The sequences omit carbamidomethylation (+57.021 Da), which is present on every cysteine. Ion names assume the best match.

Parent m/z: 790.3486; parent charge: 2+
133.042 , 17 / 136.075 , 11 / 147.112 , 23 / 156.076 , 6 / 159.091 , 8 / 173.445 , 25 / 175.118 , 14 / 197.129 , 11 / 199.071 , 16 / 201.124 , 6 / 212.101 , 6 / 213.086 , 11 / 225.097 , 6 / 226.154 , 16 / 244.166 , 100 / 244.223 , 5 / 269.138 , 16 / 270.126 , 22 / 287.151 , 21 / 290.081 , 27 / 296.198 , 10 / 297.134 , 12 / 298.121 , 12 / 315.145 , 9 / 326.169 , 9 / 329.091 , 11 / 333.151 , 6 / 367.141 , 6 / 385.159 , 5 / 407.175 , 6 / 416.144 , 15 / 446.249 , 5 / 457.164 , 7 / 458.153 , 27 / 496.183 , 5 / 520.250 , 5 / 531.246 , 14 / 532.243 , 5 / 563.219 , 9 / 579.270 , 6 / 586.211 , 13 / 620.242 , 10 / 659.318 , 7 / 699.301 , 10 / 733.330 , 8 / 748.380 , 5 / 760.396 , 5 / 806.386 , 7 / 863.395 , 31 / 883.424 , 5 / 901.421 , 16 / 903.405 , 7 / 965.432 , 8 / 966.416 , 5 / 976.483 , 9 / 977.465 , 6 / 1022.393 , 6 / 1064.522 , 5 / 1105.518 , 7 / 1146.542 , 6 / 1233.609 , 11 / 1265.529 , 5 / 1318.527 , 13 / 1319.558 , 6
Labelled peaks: 133.04 [imm(C(cam))], 147.11 [y_1], 159.09 [imm(W)], 213.09 [internal-DP], 226.15 [y_2-H2O], 244.17 [y_2], 287.15 [a_2], 290.08 [internal-CE], 297.13 [b_2-H2O], 298.12 [b_2-NH3], 315.15 [b_2], 416.14 [internal-QGDD], 457.16 [b_3-H2O], 458.15 [b_3-NH3], 531.25 [y_5], 586.21 [b_4-H2O], 699.30 [b_5-H2O], 863.40 [y_8], 976.48 [y_9], 1105.52 [y_10], 1265.53 [y_11], 1318.53 [b_11-H2O]
Best hit: QWCEIGFQGDDPK 0.99
Mods: only the fixed ones
Matched intensity: 53%
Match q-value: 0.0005
Residues whose order the peaks leave open: Q1-W2, G6-Q8, G9-D11

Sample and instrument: The material is from Mus musculus. Sample conditions: material: cerebral cortex; treatment: naive (no nerve injury); fraction: 5. Protein cleavage by trypsin. Recorded with HCD fragmentation (instrument: Orbitrap Fusion).